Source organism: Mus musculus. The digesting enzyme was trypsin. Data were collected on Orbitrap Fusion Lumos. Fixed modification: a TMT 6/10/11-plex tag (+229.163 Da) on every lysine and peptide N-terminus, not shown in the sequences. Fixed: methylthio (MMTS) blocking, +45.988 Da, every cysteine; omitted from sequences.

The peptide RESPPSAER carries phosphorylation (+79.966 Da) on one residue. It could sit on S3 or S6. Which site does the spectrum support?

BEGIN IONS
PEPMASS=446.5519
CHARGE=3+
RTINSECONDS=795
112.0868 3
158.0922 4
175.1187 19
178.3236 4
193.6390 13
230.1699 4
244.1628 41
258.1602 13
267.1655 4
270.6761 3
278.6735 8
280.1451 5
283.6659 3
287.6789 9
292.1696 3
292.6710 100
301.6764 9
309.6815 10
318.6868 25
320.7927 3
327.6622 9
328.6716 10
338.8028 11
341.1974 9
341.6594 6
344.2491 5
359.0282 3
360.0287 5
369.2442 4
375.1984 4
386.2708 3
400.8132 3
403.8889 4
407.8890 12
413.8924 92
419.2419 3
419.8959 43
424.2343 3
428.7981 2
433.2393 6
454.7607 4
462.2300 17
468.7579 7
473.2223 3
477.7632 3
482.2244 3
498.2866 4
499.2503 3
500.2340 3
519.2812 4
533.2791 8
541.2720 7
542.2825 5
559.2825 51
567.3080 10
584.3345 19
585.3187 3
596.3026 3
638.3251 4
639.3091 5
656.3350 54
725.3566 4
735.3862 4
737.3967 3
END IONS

The modification must be on S3, not on S6, to fit y4 at 462.2300, y5 at 559.2825 and y6 at 656.3350. The site is S3: RES(ph)PPSAER.

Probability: 99%
Ion assignments: R-NH3 immonium (112.0868), y1-NH3 (158.0922), y1 (175.1187), b1²⁺ (193.6390), cleaved tag (230.1699), b2²⁺ (258.1602), y5²⁺ (280.1451), b3-H3PO4²⁺ (292.6710), y6²⁺ (328.6716), b4-H3PO4²⁺ (341.1974), b3²⁺ (341.6594), y3 (375.1984), b1 (386.2708), p-H3PO4³⁺ (413.8924), b6-H3PO4²⁺ (433.2393), y4 (462.2300), b7-H3PO4²⁺ (468.7579), b6-H2O²⁺ (473.2223), b6²⁺ (482.2244), b2-NH3 (498.2866), b8-H3PO4²⁺ (533.2791), y5-H2O (541.2720), y5 (559.2825), b3-H3PO4 (584.3345), y6-H2O (638.3251), y6-NH3 (639.3091), y6 (656.3350), y7-H3PO4 (725.3566)